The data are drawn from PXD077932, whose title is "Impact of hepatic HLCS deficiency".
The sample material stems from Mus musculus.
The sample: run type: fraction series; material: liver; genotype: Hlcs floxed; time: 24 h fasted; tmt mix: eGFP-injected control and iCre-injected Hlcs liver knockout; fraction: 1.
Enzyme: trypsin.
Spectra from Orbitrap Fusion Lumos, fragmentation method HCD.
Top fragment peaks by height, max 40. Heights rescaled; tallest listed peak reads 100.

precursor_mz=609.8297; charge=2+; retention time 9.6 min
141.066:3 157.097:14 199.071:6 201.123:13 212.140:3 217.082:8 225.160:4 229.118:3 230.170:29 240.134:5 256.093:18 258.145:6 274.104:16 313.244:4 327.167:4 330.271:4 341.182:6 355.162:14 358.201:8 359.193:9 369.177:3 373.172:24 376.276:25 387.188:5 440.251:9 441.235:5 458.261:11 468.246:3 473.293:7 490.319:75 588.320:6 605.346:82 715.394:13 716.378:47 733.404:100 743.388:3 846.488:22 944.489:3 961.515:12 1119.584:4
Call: VGTDIQDNK[TMT6plex]
ID confidence: very strong
Modified residues: a TMT 6/10/11-plex tag on K9
Share of listed intensity explained: 89%
Species: Mus musculus
Observed mass: 1217.645 Da
Stretches of unproven order: none
Fragment assignments: b2 (157.097); int(TD-H2O) (199.071); int(DI-CO) (201.123); int(TD) (217.082); int(DI) (229.118); intact tag (230.170); b3-H2O (240.134); int(GTD-H2O) (256.093); b3 (258.145); int(GTD) (274.104); b4-H2O (355.162); y4-H2O 2+ (358.201); b4 (373.172); y1 (376.276); int(GTDI) (387.188); b5-H2O (468.246); y2-NH3 (473.293); y2 (490.319); y3-NH3 (588.320); y3 (605.346); y4-H2O (715.394); y4-NH3 (716.378); y4 (733.404); y5 (846.488); y6-NH3 (944.489); y6 (961.515); y8 (1119.584)